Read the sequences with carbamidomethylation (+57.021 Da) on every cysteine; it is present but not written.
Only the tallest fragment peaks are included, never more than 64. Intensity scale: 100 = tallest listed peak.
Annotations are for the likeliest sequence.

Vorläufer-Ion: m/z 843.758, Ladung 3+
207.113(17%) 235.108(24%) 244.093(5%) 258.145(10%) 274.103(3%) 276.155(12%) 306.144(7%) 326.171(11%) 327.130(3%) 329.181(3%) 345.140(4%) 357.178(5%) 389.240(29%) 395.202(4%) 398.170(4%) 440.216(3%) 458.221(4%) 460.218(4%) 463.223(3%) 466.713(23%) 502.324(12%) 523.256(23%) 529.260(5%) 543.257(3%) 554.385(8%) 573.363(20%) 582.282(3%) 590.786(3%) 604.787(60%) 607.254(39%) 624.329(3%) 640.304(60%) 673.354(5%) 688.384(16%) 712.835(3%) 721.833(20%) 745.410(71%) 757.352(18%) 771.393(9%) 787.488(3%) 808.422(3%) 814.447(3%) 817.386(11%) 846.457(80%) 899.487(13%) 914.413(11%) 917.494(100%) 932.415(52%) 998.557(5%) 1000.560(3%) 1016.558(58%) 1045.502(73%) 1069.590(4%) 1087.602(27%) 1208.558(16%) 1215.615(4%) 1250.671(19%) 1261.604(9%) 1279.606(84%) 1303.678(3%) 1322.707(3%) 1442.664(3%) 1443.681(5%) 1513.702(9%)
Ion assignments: 276.155 y2 +EK, 389.240 y3 +L, 502.324 y4 +L, 573.363 y5 +A, 688.384 y6 +D, 745.410 y7 +G, 846.457 y8 +T, 917.494 y9 +A, 1016.558 y10 +V, 1087.602 y11 +A, 1250.671 y12 +Y, 460.218 b4, 607.254 b5 +M(ox), 817.386 b7 +PL, 932.415 b8 +D, 1045.502 b9 +L, 1208.558 b10 +Y, 1279.606 b11 +A, 1442.664 b12 +Y, 1513.702 b13 +A, 258.145 y2-H2O, 899.487 y9-H2O, 998.557 y10-H2O, 1069.590 y11-H2O, 1303.678 y13-H2O, 543.257 b5-CH4SO, 640.304 b6-CH4SO, 914.413 b8-H2O, 1261.604 b11-H2O, 207.113 int SF-CO, 235.108 int SF, 244.093 int GDA, 274.103 int TGD, 306.144 int AYA, 326.171 int PLD, 329.181 int VATG, 345.140 int ATGD, 357.178 int GDAL, 398.170 int YAY, 673.354 int PLDLYA
Candidates:
1. PSFQM(ox)PLDLYAYAVATGDALLEK, confident, 99%
Mods: oxidation on M5 | Formula: C116H177N25O36S | Calculated mass: 2528.2509 Da | Matched intensity: 81% | Cleavages seen: 17 of 22 | Organism: Homo sapiens | Measured neutral mass: 2528.252 Da

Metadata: Sample organism: Homo sapiens. Recorded for this sample: strain: OVCAR433; material: exosomes from cell culture; health: epithelial ovarian cancer; method: Q Exactive LC-MS/MS. Note that fragmentation was by HCD.